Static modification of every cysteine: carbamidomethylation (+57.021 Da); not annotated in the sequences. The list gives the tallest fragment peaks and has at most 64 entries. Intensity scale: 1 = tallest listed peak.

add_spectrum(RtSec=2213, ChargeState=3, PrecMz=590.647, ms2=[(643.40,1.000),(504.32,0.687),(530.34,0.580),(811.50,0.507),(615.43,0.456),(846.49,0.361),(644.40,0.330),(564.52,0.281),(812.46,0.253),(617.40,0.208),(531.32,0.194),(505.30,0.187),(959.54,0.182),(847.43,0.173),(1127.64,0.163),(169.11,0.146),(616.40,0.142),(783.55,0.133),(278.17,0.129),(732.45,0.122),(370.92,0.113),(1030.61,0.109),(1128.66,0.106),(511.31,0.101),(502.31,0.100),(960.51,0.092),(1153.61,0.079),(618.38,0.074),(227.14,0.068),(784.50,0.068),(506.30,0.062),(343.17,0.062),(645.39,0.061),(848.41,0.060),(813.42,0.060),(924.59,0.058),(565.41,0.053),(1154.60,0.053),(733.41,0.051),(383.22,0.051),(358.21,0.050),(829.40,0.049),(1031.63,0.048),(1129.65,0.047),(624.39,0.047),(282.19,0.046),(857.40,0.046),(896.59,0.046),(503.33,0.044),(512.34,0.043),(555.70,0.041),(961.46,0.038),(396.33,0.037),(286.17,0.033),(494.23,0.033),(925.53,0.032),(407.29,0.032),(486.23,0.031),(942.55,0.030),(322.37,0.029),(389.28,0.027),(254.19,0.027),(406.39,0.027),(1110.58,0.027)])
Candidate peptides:
  REPFIPAINDIPEMK (confidence 99%)
PTMs: none | Intensity explained: 80% | Cleavages seen: 12 of 14 | Precursor neutral mass: 1768.919 Da | Order not shown by the fragments: R1-E2, M14-K15
Peak assignments:
y2	278.17
y3	407.29
y4	504.32
y5	617.40
y6	732.45
y7	846.49
y8	959.54
y9	1030.61
y10	1127.64
y10++	564.52
b2	286.17
b3	383.22
b4	530.34
b5	643.40
b5++	322.37
b6++	370.92
b7	811.50
b7++	406.39
b8	924.59
b10	1153.61
y3-H2O	389.28
y4-H2O	486.23
y7-NH3	829.40
y8-NH3	942.55
y10-NH3	1110.58
a4	502.31
a5	615.43
a7	783.55
y4 iso1	505.30
b4 iso1	531.32
y5 iso1	618.38
b5 iso1	644.40
y6 iso1	733.41
y7 iso1	847.43
b8 iso1	925.53
y8 iso1	960.51
y9 iso1	1031.63
y10 iso1	1128.66
b10 iso1	1154.60

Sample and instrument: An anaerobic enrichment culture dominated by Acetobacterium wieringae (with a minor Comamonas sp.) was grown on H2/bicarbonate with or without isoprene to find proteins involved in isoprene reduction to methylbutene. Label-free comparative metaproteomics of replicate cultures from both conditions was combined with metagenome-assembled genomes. The sample: organism: enrichment culture (Acetobacterium wieringae and Comamonas sp.); material: cells; medium: H2/bicarbonate minimal medium; treatment: isoprene; time: 10 days. The digestion used trypsin. Fragmentation was carried out by HCD, with Orbitrap Fusion Lumos as the instrument. Fragment m/z values are accurate only to about 0.5.